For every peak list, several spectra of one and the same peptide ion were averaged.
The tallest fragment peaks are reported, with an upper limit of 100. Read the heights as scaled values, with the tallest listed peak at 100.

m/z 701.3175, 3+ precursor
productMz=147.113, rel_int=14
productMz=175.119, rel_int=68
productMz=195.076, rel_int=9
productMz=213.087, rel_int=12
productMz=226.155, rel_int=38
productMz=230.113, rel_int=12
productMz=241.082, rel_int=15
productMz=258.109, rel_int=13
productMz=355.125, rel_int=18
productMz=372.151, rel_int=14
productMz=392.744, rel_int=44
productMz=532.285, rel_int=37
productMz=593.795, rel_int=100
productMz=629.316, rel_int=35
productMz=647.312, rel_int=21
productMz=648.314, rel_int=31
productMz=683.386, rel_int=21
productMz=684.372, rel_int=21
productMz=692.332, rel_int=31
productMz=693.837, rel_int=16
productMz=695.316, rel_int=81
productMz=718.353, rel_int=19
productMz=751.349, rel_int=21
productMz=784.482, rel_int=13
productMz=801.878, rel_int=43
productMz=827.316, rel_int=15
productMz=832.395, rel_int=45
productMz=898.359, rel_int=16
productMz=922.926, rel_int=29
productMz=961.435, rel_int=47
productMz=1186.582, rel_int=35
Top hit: QENQTDEAPKENAN(deam)SAQAR [99%]
Modifications: deamidation on N14
Calculated mass: 2100.9308 Da
Matched intensity: 79%
Bonds covered: 13 of 18
Taxon: Escherichia coli
Fragment matches:
593.80 → y11^2
695.32 → precursor-18^3
175.12 → y1
961.44 → y9
832.40 → y8
801.88 → y15^2
226.16 → int. PK
532.29 → y5
1186.58 → y11
629.32 → y12^2
922.93 → y17^2
647.31 → y6
751.35 → y14^2
718.35 → y7
355.13 → b3-17
898.36 → b8-18
693.84 → y13^2
827.32 → b7-18
241.08 → b2-17
372.15 → b3
258.11 → b2
230.11 → a2

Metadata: Sampled organism(s): Escherichia coli. Precursor fragmentation: HCD.